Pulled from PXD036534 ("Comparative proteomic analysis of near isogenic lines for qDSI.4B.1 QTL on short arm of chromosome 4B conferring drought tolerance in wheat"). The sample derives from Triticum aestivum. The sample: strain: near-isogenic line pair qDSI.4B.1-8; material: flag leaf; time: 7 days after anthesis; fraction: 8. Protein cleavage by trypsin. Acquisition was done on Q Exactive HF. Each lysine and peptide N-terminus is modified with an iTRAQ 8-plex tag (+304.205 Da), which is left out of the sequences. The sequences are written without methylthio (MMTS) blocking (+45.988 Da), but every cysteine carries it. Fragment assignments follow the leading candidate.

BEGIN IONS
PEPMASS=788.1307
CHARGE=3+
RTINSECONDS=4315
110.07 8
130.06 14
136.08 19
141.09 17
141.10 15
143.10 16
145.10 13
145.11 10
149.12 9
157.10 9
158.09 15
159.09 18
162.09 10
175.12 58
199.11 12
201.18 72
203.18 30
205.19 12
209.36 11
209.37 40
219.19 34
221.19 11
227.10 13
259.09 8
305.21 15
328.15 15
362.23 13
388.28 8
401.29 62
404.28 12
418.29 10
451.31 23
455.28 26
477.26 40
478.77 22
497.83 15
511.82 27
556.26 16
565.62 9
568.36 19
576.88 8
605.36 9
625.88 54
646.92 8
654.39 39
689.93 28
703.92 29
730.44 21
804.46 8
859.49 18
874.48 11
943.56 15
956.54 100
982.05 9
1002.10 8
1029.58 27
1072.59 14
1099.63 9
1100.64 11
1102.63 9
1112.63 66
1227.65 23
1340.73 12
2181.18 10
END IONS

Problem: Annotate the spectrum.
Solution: y1 (175.12), y3 (401.29), y6 (730.44), y7 (859.49), y8 (956.54), y8^2 (478.77), y10 (1112.63), y11 (1227.65), y12 (1340.73), y14^2 (943.56), b1 (362.23), b2 (477.26), b3^2 (455.28), b4^2 (511.82), b5^2 (568.36), b6^2 (625.88), b7^2 (654.39), b8^2 (703.92), y1-17 (158.09), b14-17^2 (1029.58), int GV (157.10), int PE-28 (199.11), int PE (227.10), int PET (328.15), int PETLD (556.26), cleaved tag (305.21)

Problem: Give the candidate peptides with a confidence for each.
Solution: GDKLIDGVPETLDLLR - confident